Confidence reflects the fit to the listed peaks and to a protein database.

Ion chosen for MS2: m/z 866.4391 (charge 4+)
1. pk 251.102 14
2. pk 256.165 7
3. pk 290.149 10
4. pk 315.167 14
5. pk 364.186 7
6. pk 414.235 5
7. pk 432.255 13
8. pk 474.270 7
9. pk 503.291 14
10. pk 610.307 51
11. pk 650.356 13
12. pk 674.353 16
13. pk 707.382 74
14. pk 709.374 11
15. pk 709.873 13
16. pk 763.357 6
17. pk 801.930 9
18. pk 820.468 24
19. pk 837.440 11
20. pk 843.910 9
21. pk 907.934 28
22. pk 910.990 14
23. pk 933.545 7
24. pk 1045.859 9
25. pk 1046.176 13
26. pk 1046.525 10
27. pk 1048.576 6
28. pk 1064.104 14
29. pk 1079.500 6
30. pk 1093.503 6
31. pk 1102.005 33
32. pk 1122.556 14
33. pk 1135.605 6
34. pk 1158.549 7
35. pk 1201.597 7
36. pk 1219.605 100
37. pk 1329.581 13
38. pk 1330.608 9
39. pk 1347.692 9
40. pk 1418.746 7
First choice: SYITGYQASKDDITVFAALAKPPTSQYVNASR
Conf.: 0.90
Precursor error: -5.6 ppm; Share of listed intensity explained: 49%; Backbone bonds with an ion: 11 of 31; Precursor neutral mass: 3461.727 Da
Annotation:
b2	251.10
int(AAL)	256.17
int(FAA)	290.15
b3	364.19
y11++	610.31
y12++	674.35
y6	709.37
y13++	709.87
b14-H2O++	763.36
y15++	801.93
y16++	837.44
y17++	910.99
y10	1122.56
y11-H2O	1201.60
y11	1219.61
b12	1329.58
y12	1347.69
y13	1418.75

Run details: organism=Arabidopsis thaliana. The sample: strain: Col-0; material: seedlings; time: 2 weeks old. The proteins were cleaved with trypsin. Setup: Q Exactive, HCD.